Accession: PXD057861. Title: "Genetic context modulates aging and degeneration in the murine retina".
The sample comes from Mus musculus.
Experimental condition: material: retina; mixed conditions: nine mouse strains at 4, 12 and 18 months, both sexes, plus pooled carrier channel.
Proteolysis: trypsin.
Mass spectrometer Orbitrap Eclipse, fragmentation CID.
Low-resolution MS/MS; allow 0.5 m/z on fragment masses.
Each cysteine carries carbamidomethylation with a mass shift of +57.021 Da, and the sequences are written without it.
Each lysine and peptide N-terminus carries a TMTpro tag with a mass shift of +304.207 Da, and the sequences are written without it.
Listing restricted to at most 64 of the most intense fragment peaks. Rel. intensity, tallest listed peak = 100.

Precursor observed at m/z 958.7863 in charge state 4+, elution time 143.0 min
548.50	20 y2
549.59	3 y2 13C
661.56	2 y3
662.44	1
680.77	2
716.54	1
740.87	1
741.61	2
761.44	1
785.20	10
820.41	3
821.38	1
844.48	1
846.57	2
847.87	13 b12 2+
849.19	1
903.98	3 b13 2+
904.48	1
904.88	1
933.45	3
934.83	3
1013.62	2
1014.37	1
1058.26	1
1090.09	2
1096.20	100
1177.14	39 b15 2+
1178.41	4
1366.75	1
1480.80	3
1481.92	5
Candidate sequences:
#1 EEVVTIDTWMQGLLKPTCLYGQLPK	probable, 90%
Modifications: only the fixed ones; Molecular formula: C156[13C]21H286N34[15N]6O48S2; Mass error: +0.6 ppm; Explained intensity: 34%; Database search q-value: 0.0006; Precursor neutral mass: 3831.116 Da; Residues the ladder does not order: E1-G12, L14-K15, P16-Q22, P24-K25